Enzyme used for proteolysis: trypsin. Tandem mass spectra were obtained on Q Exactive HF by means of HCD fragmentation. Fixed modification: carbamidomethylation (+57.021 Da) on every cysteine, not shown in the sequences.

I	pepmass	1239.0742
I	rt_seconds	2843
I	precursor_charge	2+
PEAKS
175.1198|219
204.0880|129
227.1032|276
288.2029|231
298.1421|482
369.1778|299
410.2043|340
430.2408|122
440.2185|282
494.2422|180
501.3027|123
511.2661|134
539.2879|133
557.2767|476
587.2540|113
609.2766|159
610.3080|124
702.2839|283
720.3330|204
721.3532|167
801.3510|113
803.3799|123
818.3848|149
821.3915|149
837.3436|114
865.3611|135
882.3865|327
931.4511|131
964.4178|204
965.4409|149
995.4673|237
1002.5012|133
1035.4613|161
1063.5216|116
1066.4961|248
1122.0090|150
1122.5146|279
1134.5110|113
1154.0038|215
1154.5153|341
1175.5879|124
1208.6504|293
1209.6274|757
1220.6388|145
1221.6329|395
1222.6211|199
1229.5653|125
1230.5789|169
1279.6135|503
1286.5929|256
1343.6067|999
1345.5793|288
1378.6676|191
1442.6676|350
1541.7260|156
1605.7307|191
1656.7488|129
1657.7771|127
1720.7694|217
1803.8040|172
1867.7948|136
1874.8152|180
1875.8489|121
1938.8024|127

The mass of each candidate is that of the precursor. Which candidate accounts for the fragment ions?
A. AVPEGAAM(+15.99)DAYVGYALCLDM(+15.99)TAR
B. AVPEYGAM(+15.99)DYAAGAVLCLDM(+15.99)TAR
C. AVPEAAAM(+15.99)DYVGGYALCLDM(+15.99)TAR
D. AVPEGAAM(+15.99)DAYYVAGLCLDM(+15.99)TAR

Final answer: C, AVPEAAAM(+15.99)DYVGGYALCLDM(+15.99)TAR.

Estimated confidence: 0.99
Ion assignments: 175.1198 = y1, 298.1421 = internal-PEA, 369.1778 = internal-PEAA, 430.2408 = y4-CH4SO, 494.2422 = y4, 539.2879 = b6, 587.2540 = internal-PEAAAM(+15.99), 609.2766 = y5, 610.3080 = b7, 803.3799 = y14++, 818.3848 = y7-CH4SO, 865.3611 = y7-NH3, 882.3865 = y7, 995.4673 = y8, 1002.5012 = y9-CH4SO, 1035.4613 = b10, 1066.4961 = y9, 1122.0090 = y21-CH4SO++, 1122.5146 = y21-CH4SO++ isotope, 1134.5110 = b11, 1154.0038 = y21++, 1154.5153 = y21++ isotope, 1229.5653 = y10, 1230.5789 = y10 isotope, 1279.6135 = y12-CH4SO, 1286.5929 = y11, 1343.6067 = y12, 1442.6676 = y13, 1605.7307 = y14, 1720.7694 = y15, 1803.8040 = y16-CH4SO, 1867.7948 = y16, 1938.8024 = y17